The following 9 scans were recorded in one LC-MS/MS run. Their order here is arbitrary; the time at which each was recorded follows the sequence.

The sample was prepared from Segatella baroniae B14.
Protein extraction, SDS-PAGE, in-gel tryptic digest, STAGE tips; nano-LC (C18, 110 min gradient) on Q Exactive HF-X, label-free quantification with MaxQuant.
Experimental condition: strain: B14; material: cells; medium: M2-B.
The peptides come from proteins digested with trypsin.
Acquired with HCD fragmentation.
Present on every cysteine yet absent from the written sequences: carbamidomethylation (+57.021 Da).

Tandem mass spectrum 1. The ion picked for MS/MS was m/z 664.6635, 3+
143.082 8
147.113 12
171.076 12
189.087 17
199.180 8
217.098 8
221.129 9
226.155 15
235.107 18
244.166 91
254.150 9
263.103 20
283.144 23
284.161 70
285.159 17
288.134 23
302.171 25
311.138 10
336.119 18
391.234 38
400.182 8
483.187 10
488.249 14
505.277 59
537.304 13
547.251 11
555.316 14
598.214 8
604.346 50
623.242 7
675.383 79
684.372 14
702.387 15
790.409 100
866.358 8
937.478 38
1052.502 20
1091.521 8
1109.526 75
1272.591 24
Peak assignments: 147.113 = y1, 171.076 = b2-H2O, 189.087 = b2, 226.155 = y2-H2O, 235.107 = internal DF-CO, 244.166 = y2, 263.103 = internal DF, 283.144 = internal FY-CO, 284.161 = b3-H2O, 302.171 = b3, 311.138 = internal FY, 336.119 = internal YGD, 391.234 = y3, 400.182 = internal DAVN, 483.187 = internal FYGD, 488.249 = y4-NH3, 505.277 = y4, 555.316 = b6-H2O, 604.346 = y5, 675.383 = y6, 702.387 = b7-H2O, 790.409 = y7, 937.478 = y8, 1052.502 = y9, 1091.521 = y10-H2O, 1109.526 = y10, 1272.591 = y11
Candidate: STILGTFYGDFDAVNFPK - near certain
Elution time: 85.1 minutes

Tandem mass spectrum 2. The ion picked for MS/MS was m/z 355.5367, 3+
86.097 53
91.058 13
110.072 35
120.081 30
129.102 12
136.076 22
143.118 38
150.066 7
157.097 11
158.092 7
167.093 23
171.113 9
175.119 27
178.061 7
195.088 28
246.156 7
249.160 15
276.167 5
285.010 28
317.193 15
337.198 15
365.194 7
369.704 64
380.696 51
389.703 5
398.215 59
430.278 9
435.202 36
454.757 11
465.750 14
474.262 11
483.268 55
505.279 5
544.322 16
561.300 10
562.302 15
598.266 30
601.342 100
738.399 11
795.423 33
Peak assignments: 86.097 = imm(L/I), 110.072 = imm(H), 129.102 = a2, 143.118 = internal GI-CO, 157.097 = b2, 158.092 = y1-NH3, 167.093 = internal GH-CO, 171.113 = internal GI, 175.119 = y1, 195.088 = internal GH, 246.156 = y2, 317.193 = y3, 365.194 = internal GIGH, 369.704 = y7²⁺, 389.703 = y8-NH3²⁺, 398.215 = y8²⁺, 430.278 = y4, 454.757 = y9²⁺, 483.268 = y10²⁺, 544.322 = y5, 601.342 = y6, 738.399 = y7, 795.423 = y8
Candidate: VGIGHGNLAAR - near certain
Elution time: 34.9 minutes

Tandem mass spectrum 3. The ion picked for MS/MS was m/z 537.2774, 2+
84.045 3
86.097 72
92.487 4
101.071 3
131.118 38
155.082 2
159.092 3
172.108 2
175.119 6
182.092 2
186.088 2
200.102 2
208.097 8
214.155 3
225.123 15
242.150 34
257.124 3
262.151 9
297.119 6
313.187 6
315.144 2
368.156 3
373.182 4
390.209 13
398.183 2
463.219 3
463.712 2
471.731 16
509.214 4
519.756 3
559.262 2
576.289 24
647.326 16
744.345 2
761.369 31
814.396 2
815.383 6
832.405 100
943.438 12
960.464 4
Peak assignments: 84.045 = imm(Q-NH3), 86.097 = imm(L/I), 101.071 = imm(Q), 159.092 = imm(W), 172.108 = internal QA-CO, 175.119 = y1, 186.088 = internal AN, 200.102 = internal QA, 214.155 = a2, 225.123 = b2-NH3, 242.150 = b2, 257.124 = internal ANA, 262.151 = y2, 313.187 = b3, 315.144 = internal WQ, 373.182 = y3-NH3, 390.209 = y3, 471.731 = y8-H2O²⁺, 559.262 = y4-NH3, 576.289 = y4, 647.326 = y5, 744.345 = y6-NH3, 761.369 = y6, 814.396 = y7-H2O, 815.383 = y7-NH3, 832.405 = y7, 943.438 = y8-NH3, 960.464 = y8
Candidate: LQANAWQSR - near certain
Elution time: 40.3 minutes

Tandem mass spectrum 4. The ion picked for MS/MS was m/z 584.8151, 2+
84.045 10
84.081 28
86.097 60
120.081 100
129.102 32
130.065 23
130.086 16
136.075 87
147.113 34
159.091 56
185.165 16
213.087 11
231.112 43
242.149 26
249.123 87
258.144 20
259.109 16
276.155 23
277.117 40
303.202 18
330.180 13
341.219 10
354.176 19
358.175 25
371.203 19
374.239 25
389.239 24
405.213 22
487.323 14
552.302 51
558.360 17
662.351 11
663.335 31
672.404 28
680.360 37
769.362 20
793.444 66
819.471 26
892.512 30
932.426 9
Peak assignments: 84.045 = imm(E-H2O), 84.081 = imm(K-NH3), 86.097 = imm(L/I), 120.081 = imm(F), 129.102 = y1-H2O, 130.086 = y1-NH3, 136.075 = imm(Y), 147.113 = y1, 242.149 = internal LQ, 249.123 = a2, 258.144 = y2-H2O, 259.109 = b2-H2O, 276.155 = y2, 277.117 = b2, 341.219 = internal VLQ, 358.175 = b3-H2O, 389.239 = y3, 405.213 = internal LQY, 552.302 = y4, 662.351 = y5-H2O, 663.335 = y5-NH3, 680.360 = y5, 793.444 = y6, 892.512 = y7
Candidate: EFVLQYLEK - near certain
Probably co-isolated: KAGNPDWYFNALAGVK/3 at m/z 584.30, with 303.202 = y3, 371.203 = b4, 374.239 = y4, 487.323 = y5, 558.360 = y6, 672.404 = y7, 769.362 = b7, 819.471 = y8, 932.426 = b8
Elution time: 71.9 minutes

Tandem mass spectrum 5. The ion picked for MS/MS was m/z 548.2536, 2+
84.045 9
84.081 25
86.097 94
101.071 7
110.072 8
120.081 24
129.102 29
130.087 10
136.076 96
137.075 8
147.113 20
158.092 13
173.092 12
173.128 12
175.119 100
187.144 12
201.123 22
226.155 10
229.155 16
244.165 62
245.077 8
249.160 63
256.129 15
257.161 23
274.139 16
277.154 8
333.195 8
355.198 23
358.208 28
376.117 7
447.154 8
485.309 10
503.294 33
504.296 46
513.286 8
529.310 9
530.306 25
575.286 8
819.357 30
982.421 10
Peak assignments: 84.045 = imm(E-H2O), 84.081 = imm(K-NH3), 86.097 = imm(L/I), 129.102 = y1-H2O, 130.087 = y1-NH3, 136.076 = imm(Y), 147.113 = y1, 226.155 = y2-H2O, 244.165 = y2, 245.077 = internal DE, 249.160 = a2, 277.154 = b2, 355.198 = y3-H2O, 376.117 = internal DEM, 447.154 = internal DEMA, 575.286 = y5, 819.357 = y7, 982.421 = y8
Candidate: LYDEMAEPK - near certain
Elution time: 43.3 minutes

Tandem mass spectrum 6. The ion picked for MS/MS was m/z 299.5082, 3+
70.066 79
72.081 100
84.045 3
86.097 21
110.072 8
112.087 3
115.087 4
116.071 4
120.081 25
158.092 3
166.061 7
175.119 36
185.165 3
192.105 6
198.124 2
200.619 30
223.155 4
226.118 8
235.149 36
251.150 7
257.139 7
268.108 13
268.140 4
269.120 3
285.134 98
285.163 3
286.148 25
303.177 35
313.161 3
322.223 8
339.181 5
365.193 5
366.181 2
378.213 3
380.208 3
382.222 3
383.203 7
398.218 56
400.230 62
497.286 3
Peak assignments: 70.066 = imm(P), 72.081 = imm(V), 84.045 = imm(Q-NH3), 86.097 = imm(L/I), 110.072 = imm(H), 112.087 = imm(R-NH3), 120.081 = imm(F), 158.092 = y1-NH3, 175.119 = y1, 192.105 = y3-NH3²⁺, 198.124 = internal PQ-CO, 200.619 = y3²⁺, 223.155 = internal HI-CO, 226.118 = internal PQ, 251.150 = internal HI, 257.139 = a2, 285.134 = b2, 286.148 = y2-NH3, 303.177 = y2, 380.208 = b3-H2O, 382.222 = y3-H2O, 383.203 = y3-NH3, 398.218 = b3, 400.230 = y3, 497.286 = b4
Candidate: FHIVPQR - near certain
Elution time: 40.5 minutes

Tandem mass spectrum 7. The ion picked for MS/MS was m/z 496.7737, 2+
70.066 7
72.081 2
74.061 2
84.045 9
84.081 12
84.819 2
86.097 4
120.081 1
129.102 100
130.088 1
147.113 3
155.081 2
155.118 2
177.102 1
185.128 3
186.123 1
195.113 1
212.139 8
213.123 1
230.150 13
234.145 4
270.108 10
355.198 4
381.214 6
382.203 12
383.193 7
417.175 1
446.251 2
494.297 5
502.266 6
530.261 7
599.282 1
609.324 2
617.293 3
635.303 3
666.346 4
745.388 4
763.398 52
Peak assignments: 70.066 = imm(P), 74.061 = a1, 84.081 = imm(K-NH3), 86.097 = imm(L/I), 120.081 = imm(F), 129.102 = y1-H2O, 130.088 = y1-NH3, 147.113 = y1, 155.081 = internal PG, 212.139 = b2-H2O, 213.123 = b2-NH3, 230.150 = b2, 234.145 = y2, 270.108 = internal PGD, 381.214 = y3, 382.203 = y7²⁺, 383.193 = internal PGDL, 446.251 = y8²⁺, 494.297 = y4, 530.261 = internal PGDLF, 609.324 = y5, 617.293 = internal PGDLFS, 666.346 = y6, 745.388 = y7-H2O, 763.398 = y7
Candidate: TKPGDLFSK - near certain
Elution time: 41.5 minutes

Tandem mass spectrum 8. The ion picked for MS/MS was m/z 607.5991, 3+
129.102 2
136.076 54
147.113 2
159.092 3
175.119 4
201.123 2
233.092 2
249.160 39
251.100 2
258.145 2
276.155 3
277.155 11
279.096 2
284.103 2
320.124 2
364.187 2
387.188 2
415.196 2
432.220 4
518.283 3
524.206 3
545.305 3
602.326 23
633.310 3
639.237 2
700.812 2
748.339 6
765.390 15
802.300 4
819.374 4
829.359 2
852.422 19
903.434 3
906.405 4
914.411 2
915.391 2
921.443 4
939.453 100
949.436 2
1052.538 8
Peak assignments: 129.102 = y1-H2O, 136.076 = imm(Y), 147.113 = y1, 251.100 = a2, 258.145 = y2-H2O, 276.155 = y2, 279.096 = b2, 387.188 = y3-H2O, 518.283 = y4, 633.310 = y5, 700.812 = y12²⁺, 748.339 = y6, 802.300 = b7, 819.374 = y7, 829.359 = y15²⁺, 906.405 = y8, 915.391 = b8
Candidate: YDAAHEDLSADDLEEK - near certain
Probably co-isolated: YLSSYGIQER/2 at m/z 608.30, with 175.119 = y1, 277.155 = b2, 364.187 = b3, 432.220 = y3, 545.305 = y4, 602.326 = y5, 765.390 = y6, 852.422 = y7, 939.453 = y8, 1052.538 = y9
Elution time: 47.9 minutes

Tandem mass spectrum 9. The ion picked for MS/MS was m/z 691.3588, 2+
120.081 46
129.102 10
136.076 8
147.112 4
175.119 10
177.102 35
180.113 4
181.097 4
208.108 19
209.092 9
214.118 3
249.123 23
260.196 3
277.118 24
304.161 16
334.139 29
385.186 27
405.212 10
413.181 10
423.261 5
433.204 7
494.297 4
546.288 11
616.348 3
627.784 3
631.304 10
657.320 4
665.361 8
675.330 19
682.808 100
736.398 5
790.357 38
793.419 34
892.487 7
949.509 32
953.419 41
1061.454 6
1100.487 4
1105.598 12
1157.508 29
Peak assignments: 120.081 = imm(F), 129.102 = y1-H2O, 136.076 = imm(Y), 147.112 = y1, 214.118 = internal GVG, 249.123 = a2, 260.196 = y2, 277.118 = b2, 334.139 = b3, 405.212 = a4, 423.261 = y3, 433.204 = b4, 494.297 = y4, 665.361 = y6, 736.398 = y7, 793.419 = y8, 892.487 = y9, 949.509 = y10, 1105.598 = y12
Candidate: FEGVGVGAGNAYLK - near certain
Probably co-isolated: QPGFYDELEER/2 at m/z 691.81, with 175.119 = y1, 304.161 = y2, 546.288 = y4, 675.330 = y5, 790.357 = y6, 953.419 = y7, 1100.487 = y8, 1157.508 = y9
Elution time: 58.0 minutes